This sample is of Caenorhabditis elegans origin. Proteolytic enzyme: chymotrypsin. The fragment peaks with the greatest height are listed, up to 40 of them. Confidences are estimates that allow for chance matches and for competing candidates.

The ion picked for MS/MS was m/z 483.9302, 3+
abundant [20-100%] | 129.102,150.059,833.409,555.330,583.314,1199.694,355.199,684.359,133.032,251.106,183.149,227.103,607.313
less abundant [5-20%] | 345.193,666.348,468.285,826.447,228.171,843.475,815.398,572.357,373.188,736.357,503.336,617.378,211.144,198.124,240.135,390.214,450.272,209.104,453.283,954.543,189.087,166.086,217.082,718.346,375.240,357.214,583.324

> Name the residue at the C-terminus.
Residue: methionine (M).

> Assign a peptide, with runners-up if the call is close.
KVKFNPEKIDTM
Certainty: very strong, 98%
Other candidates: none found

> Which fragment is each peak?
- y1, 150.059
- b2-17, 211.144
- b2, 228.171
- y2, 251.106
- int PEK, 355.199
- int KID, 357.214
- int VKF, 375.240
- int KFN, 390.214
- int PEKI, 468.285
- b4, 503.336
- int PEKID, 583.314
- y5, 607.313
- b5, 617.378
- int PEKIDT, 684.359
- y6-18, 718.346
- y6, 736.357
- y7-18, 815.398
- b7-17, 826.447
- y7, 833.409
- b7, 843.475
- b8-17, 954.543

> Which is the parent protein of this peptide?
Nop domain-containing protein (nol-58, O45012), residues 148 to 159.